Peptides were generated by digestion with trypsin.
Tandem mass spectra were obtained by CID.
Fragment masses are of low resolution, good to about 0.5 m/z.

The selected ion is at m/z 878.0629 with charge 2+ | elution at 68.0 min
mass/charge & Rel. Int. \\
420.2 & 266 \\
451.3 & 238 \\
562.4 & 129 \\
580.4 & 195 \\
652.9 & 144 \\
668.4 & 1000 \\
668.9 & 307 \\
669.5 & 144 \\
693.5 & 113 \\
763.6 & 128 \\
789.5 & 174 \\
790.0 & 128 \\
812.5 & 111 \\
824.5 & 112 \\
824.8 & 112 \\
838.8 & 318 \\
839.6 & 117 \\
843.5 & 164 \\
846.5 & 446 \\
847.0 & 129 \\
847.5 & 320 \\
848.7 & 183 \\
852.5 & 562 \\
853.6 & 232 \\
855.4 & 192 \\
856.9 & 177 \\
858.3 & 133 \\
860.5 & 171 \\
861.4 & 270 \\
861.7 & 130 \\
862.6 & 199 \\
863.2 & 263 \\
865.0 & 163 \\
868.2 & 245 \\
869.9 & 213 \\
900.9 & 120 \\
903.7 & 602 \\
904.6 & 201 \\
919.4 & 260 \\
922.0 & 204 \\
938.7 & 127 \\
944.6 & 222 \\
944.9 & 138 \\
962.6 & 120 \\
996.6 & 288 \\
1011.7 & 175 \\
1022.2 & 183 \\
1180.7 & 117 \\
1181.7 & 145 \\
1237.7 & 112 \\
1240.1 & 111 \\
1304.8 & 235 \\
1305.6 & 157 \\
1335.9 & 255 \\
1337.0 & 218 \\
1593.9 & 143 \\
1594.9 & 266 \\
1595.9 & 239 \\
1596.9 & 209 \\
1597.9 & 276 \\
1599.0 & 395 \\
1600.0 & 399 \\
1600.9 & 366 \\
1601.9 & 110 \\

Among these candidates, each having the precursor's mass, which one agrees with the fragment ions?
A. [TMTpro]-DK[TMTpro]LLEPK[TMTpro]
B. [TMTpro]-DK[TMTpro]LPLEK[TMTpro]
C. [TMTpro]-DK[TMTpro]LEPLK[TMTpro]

B
Compare the matched b and y ions: 9 for A, 11 for B and 9 for C.

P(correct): 98%
Fragment annotation: y1 451.3; y2 580.4; y3 693.5; y5 903.7; y6 1335.9; y6^2+ 668.4; b1 420.2; b2 852.5; b6 1304.8; y2-H2O 562.4; a2 824.5; b2 isotope 853.6; y5 isotope 904.6; b6 isotope 1305.6; y6 isotope 1337.0